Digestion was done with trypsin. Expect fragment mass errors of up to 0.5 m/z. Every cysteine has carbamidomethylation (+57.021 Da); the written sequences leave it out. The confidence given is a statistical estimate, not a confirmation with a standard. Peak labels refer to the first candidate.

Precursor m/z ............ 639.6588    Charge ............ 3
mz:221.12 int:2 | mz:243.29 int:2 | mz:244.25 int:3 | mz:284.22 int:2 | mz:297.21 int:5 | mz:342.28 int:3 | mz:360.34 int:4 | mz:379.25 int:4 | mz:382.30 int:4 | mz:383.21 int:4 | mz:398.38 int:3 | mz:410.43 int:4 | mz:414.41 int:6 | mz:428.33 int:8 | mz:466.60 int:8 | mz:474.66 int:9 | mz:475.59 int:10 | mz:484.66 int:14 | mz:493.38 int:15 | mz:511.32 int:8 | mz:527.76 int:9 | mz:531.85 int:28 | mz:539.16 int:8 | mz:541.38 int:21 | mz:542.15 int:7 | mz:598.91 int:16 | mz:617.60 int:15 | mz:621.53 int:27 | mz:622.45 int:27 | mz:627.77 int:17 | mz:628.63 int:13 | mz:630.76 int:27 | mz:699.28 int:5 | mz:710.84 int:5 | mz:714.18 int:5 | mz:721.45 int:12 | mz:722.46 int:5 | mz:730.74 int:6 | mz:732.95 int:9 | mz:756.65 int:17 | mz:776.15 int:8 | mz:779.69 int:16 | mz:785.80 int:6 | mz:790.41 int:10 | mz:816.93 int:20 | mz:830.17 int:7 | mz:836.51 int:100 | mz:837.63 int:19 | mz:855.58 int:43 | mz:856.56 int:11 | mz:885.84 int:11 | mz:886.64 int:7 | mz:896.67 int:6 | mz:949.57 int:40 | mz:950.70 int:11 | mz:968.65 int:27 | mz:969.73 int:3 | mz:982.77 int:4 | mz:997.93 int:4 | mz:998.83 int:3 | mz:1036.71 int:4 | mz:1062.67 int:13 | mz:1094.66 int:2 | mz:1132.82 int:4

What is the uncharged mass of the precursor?
In daltons, 1915.955, from (m/z − 1.00728) × 3.

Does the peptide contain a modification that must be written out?
Negative.

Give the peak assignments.
- y3+ +NVK, 360.34
- y6+ +DDM, 721.45
- y7+ +D, 836.51
- y8+ +L, 949.57
- y8++, 475.59
- y9+ +I, 1062.67
- y9++, 531.85
- b7+, 756.65
- b8+ +V, 855.58
- b8++, 428.33
- b9+ +I, 968.65
- b10++ +L, 541.38
- b11++ +D, 598.91
- b13++ +DD, 714.18
- b5-NH3+, 511.32
- b14++ or y14-H2O++, 779.69
- y6+ isotope, 722.46
- y7+ isotope, 837.63
- b8+ isotope, 856.56
- y8+ isotope, 950.70
- b9+ isotope, 969.73

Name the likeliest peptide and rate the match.
VNKDADLVILDDDMNVK (near certain)

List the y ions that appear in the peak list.
y3, y6, y7, y8 and y9.

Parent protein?
N-acetylglucosamine-6-phosphate deacetylase (nagA, A0A0H3K7G5), residues 365 to 381.